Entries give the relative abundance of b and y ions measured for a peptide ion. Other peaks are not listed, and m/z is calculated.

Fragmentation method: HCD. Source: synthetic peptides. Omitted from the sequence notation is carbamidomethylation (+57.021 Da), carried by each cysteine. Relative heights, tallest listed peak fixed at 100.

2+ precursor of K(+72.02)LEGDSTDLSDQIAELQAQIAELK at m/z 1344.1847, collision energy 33
1213.679 ... 100% y11
460.277 ... 73% y4
443.250 ... 72% b3
772.456 ... 70% y7
314.207 ... 67% b2
573.361 ... 50% y5
1013.599 ... 48% y9
900.515 ... 46% y8
1142.642 ... 44% y10
701.419 ... 44% y6
615.298 ... 44% b5
260.197 ... 40% y2
1656.880 ... 34% y15
1326.763 ... 28% y12
918.405 ... 28% b8
147.113 ... 22% y1
389.239 ... 21% y3
1454.821 ... 16% y13
1361.607 ... 15% b12
1569.848 ... 14% y14
1031.489 ... 12% b9
1233.548 ... 12% b11
1769.964 ... 10% y16
1118.521 ... 8% b10
773.368 ... 8% b14^2
1474.691 ... 7% b13
803.378 ... 5% b7
702.330 ... 5% b6
500.271 ... 4% b4

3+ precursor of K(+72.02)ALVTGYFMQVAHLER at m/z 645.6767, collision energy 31
272.160 ... 100% b2
175.119 ... 74% y1
852.469 ... 64% y7
385.245 ... 50% b3
304.162 ... 42% y2
554.305 ... 34% y4
675.835 ... 32% y11^2
625.342 ... 31% y5
277.656 ... 29% y4^2
492.258 ... 28% y8^2
1350.662 ... 22% y11
983.509 ... 21% y8
1293.641 ... 21% y10
726.359 ... 21% y12^2
724.410 ... 14% y6
565.792 ... 13% y9^2
426.738 ... 10% y7^2
1130.578 ... 4% y9

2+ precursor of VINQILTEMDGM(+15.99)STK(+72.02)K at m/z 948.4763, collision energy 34
147.113 ... 100% y1
1328.607 ... 85% y11
455.261 ... 65% b4
327.203 ... 50% b3
1215.523 ... 46% y10
213.160 ... 45% b2
985.433 ... 32% y8
347.229 ... 31% y2
739.365 ... 29% y6
1114.475 ... 28% y9
448.277 ... 26% y3
535.309 ... 25% y4
1361.644 ... 20% b12
568.345 ... 18% b5

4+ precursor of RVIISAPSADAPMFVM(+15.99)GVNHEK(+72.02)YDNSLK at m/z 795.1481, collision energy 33
640.414 ... 100% b6
1010.563 ... 62% b10
1048.993 ... 35% y17^2
1081.600 ... 32% b11
934.946 ... 21% y15^2
482.345 ... 14% b4
569.377 ... 14% b5
461.272 ... 13% y4
699.664 ... 12% y17^3
824.499 ... 11% b8
1319.623 ... 11% y10
811.878 ... 10% y13^2
1000.466 ... 10% y16^2
739.362 ... 10% y6
861.412 ... 10% y14^2
147.113 ... 9% y1
1475.713 ... 8% y12
939.478 ... 8% y7
1205.580 ... 8% y9
738.360 ... 8% y12^2
1068.521 ... 7% y8
576.299 ... 6% y5
369.261 ... 6% b3
347.229 ... 6% y3
895.536 ... 5% b9
260.197 ... 4% y2
1142.025 ... 3% y19^2
1084.511 ... 3% y18^2
1622.748 ... 3% y13
369.237 ... 3% b7^2
541.304 ... 2% b11^2
505.785 ... 2% b10^2
603.293 ... 2% y9^2
660.315 ... 2% y10^2
1418.691 ... 2% y11
412.753 ... 2% b8^2
589.830 ... 2% b12^2
1221.059 ... 2% y21^2
1309.693 ... 1% b13
1459.694 ... 1% b26^2
723.343 ... 1% y18^3
709.849 ... 1% y11^2
320.711 ... 1% b6^2
1721.816 ... 1% y14
256.177 ... 1% b2
1868.885 ... 1% y15
846.726 ... 1% y22^3

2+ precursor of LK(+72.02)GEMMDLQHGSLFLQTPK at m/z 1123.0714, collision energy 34
244.166 ... 100% y2
314.207 ... 49% b2
990.562 ... 34% y9
345.213 ... 32% y3
1127.621 ... 29% y10
371.229 ... 27% b3
147.113 ... 27% y1
500.271 ... 18% b4
1483.790 ... 14% y13
1368.763 ... 12% y12
733.424 ... 12% y6
1512.719 ... 11% b13
966.471 ... 10% y17^2
586.356 ... 9% y5
1745.871 ... 8% y15
1255.679 ... 8% y11
1399.634 ... 7% b12

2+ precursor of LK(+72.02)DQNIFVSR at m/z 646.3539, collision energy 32
314.207 ... 100% b2
978.500 ... 75% y8
508.288 ... 26% y4
262.151 ... 18% y2
175.119 ... 16% y1
863.473 ... 15% y7
735.415 ... 13% y6
361.219 ... 10% y3
429.234 ... 8% b3
621.372 ... 7% y5
1178.616 ... 6% y9
589.812 ... 4% y9^2
671.336 ... 4% b5
557.293 ... 3% b4
784.420 ... 2% b6
515.782 ... 1% b8^2
1030.557 ... 1% b8
559.298 ... 1% b9^2
336.172 ... 1% b5^2
392.714 ... 1% b6^2
1117.589 ... 1% b9

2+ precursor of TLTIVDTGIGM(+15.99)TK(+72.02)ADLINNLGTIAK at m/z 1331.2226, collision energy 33
215.139 ... 100% b2
830.473 ... 85% y8
316.187 ... 81% b3
489.303 ... 50% y5
1242.705 ... 39% y12
1056.641 ... 35% y10
218.150 ... 34% y2
429.271 ... 27% b4
943.557 ... 27% y9
1747.926 ... 26% y16
331.234 ... 23% y3
147.113 ... 22% y1
716.430 ... 22% y7
1171.668 ... 22% y11
1442.821 ... 20% y13